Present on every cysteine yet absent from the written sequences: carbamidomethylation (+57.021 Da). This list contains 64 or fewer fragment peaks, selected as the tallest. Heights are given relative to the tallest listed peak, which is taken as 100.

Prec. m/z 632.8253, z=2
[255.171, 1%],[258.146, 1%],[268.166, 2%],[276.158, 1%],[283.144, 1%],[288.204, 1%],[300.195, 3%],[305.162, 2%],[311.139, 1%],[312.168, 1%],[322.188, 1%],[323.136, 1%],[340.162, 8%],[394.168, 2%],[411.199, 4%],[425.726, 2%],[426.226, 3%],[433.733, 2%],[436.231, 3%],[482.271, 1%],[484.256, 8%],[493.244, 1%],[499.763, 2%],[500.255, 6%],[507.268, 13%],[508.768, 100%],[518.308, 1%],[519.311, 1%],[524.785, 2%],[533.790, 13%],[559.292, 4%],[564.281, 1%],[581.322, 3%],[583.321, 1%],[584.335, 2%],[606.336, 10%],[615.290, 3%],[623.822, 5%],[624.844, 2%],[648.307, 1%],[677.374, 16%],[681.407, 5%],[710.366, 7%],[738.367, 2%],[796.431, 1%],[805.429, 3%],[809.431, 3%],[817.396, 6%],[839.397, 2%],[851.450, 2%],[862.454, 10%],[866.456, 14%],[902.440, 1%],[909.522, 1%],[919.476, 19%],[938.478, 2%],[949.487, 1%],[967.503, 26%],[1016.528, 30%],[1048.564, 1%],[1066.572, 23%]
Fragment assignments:
y2: 322.188
y3: 436.231
y4: 507.268
y5: 606.336
y6: 677.374
y7: 805.429
y8: 862.454
y9: 919.476
y10: 1016.528
y10²⁺: 508.768
y11²⁺: 559.292
y2-NH3: 305.162
y10-NH3²⁺: 500.255
precursor-H2O²⁺: 623.822
PGGQ internal: 340.162
PGGQA internal: 411.199
Possible identities: {"FTPGGQAVANFR": "high"}
PTMs: none; Elemental formula: C57H85N17O16; Calculated monoisotopic mass: 1263.6360 Da; Precursor mass error: +0.0 ppm; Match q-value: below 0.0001; Protein: Single-stranded DNA-binding protein (ssb, Q1DDE2); Residues: 22-33; Order not shown by the fragments: F11-R12

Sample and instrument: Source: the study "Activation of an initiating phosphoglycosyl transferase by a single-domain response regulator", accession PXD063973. Organism(s): Myxococcus xanthus DK 1622. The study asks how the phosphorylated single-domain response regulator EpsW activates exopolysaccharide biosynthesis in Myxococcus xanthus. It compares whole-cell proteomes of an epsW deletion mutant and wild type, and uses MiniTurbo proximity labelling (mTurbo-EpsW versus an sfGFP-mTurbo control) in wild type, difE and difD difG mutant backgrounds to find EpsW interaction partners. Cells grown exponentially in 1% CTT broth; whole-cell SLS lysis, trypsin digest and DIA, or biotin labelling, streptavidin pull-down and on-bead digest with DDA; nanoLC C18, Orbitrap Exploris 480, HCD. Recorded for this sample: strain: DK1622 background; material: cells. The proteins had been digested by trypsin. Recorded with HCD fragmentation (instrument: Orbitrap Exploris 480).